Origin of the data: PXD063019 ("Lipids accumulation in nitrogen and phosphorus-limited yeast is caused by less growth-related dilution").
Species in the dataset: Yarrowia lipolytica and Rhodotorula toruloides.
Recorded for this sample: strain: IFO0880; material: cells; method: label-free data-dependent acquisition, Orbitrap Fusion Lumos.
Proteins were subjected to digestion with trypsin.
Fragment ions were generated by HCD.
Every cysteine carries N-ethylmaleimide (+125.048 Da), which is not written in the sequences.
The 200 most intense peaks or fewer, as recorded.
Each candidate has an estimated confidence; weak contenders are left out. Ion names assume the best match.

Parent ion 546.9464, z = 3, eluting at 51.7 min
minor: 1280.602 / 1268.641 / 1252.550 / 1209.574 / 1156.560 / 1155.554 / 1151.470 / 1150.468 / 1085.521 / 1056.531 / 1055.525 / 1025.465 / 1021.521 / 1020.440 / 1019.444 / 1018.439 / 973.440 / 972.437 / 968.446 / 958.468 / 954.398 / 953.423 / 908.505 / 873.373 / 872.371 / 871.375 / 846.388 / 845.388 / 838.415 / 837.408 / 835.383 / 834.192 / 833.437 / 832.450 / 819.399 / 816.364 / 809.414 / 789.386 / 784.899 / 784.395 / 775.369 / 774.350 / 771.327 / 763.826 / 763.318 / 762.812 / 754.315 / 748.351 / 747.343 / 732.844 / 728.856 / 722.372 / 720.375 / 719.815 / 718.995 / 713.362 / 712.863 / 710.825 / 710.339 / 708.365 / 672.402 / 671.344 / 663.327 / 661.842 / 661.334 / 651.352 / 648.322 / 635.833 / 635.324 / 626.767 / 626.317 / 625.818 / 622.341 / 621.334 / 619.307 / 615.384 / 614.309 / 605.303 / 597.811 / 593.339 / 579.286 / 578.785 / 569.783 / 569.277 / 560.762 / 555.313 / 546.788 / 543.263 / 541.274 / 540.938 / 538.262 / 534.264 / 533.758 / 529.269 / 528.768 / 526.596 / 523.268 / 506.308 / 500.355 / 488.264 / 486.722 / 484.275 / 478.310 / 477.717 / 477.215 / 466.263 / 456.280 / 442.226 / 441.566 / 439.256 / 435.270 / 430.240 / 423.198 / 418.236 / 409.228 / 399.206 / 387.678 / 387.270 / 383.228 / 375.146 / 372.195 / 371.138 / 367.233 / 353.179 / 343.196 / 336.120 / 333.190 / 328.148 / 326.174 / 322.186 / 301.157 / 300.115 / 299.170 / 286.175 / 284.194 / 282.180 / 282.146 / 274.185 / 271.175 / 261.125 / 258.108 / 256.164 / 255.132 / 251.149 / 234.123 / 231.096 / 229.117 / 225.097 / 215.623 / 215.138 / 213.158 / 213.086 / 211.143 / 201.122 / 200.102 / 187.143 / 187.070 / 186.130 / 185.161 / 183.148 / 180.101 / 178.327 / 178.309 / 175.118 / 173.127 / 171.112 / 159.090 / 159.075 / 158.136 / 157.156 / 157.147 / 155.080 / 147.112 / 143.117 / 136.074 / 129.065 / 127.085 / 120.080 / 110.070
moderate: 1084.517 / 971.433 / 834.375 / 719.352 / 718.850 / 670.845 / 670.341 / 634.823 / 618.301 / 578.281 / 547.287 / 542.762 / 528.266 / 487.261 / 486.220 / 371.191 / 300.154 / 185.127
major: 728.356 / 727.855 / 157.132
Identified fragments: imm H 110.070, int GP-28 127.085, int GP 155.080, a2 157.132, a2 iso1 158.136, int SA 159.075, y1 175.118, b2 185.127, b2 iso1 186.130, int DA 187.070, int ID-28 201.122, y4^2 215.623, int HS 225.097, int ID 229.117, int LH 251.149, int ALA 256.164, b3-18 282.146, b3 300.154, b3 iso1 301.157, int ALH 322.186, y3 333.190, a4 343.196, b4-18 353.179, b4 371.191, b4 iso1 372.195, y4 430.240, int LALH 435.270, a5 456.280, b5-18 466.263, y9-18^2 477.215, y9-18^2 iso1 477.717, b5 484.275, y9^2 486.220, y9^2 iso1 486.722, y5 487.261, y5 iso1 488.264, y15^3 523.268, y10-18^2 533.758, y10-18^2 iso1 534.264, prec-18^3 540.938, prec-18^3 iso1 541.274, y10^2 542.762, y10^2 iso1 543.263, b6 555.313, y11-18^2 569.277, y11-18^2 iso1 569.783, y11^2 578.281, y11^2 iso1 578.785, y11^2 iso2 579.286, b12^2 605.303, y6 618.301, y6 iso1 619.307, y12-18^2 625.818, y12-18^2 iso1 626.317, y12^2 634.823, y12^2 iso1 635.324, y13-18^2 661.334, y13-18^2 iso1 661.842, y13^2 670.341, y13^2 iso1 670.845, y13^2 iso2 671.344, y14-18^2 718.850, y14-18^2 iso1 719.352, y14^2 727.855, y14^2 iso1 728.356, y14^2 iso2 728.856, y7 747.343, y7 iso1 748.351, y15^2 784.395, y15^2 iso1 784.899, y8-18 816.364, y8 834.375, y8 iso1 835.383, y9-18 953.423, y9-17 954.398, y9 971.433, y9 iso1 972.437, y9 iso2 973.440, b10 1021.521, y10 1084.517, y10 iso1 1085.521, y11 1155.554, y11 iso1 1156.560, y12 1268.641
Best candidate: AIDALALHSEMGPSAR
Confidence in the match: very high, 99%
Elemental formula: C69H115N21O23S
Monoisotopic mass: 1637.8195 Da
Share of listed intensity explained: 80%
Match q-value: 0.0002
Measured neutral mass: 1637.817 Da